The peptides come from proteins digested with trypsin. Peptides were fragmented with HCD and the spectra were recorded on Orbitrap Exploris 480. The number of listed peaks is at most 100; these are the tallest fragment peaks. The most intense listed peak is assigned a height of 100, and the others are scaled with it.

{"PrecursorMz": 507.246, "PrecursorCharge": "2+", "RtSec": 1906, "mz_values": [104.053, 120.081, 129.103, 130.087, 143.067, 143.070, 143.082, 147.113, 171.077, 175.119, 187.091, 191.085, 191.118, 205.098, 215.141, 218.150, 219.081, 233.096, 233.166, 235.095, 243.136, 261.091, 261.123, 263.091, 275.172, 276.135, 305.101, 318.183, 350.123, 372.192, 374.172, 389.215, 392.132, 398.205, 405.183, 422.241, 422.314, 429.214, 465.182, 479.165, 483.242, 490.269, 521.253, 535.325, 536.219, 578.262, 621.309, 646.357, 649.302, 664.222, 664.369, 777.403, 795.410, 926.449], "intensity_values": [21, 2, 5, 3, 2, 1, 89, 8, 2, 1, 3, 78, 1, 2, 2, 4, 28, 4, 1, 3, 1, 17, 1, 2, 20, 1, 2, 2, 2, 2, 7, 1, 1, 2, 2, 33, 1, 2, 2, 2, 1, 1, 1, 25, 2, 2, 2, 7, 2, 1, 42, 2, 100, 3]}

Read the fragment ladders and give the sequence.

For precursor m/z 507.246 and charge 2+: neutral mass 1012.477 Da.

y ladder from the C-terminus, baseline water + proton = 19.018:
y1 147.113: +128.095 = K
y2 218.150: +71.037 = A
y3 275.172: +57.022 = G
y4 422.241: +147.069 = F
y5 535.325: +113.084 = L/I
y6 664.369: +129.044 = E
y7 795.410: +131.041 = M
y8 926.449: +131.039 = M
Delta (MH+ - last y): 87.04 = S

b-ion series, N-terminus onward, starting at 1.007 (a proton):
b2 219.081: +218.074 = possibly A + M(+15.99), or M + S
b3 350.123: +131.042 = M
b4 479.165: +129.042 = E

The matching sequence is SMMEIFGAK, which has a calculated mass of 1012.472 Da. The masses do not tell L from I, so that choice is not read from the ladders.

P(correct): 99%
Explained peaks: immonium M 104.05, immonium F 120.08, y1-18 129.10, y1-17 130.09, y1 147.11, a2 191.09, int(FG) 205.10, int(EI-28) 215.14, y2 218.15, b2 219.08, int(ME-28) 233.10, int(MM-28) 235.10, int(EI) 243.14, int(ME) 261.09, int(MM) 263.09, y3 275.17, int(FGA) 276.14, int(IFG) 318.18, b3 350.12, int(MME) 392.13, y7^2 398.21, y4 422.24, b4 479.17, y5 535.33, y6-18 646.36, y6 664.37, y7-18 777.40, y7 795.41, y8 926.45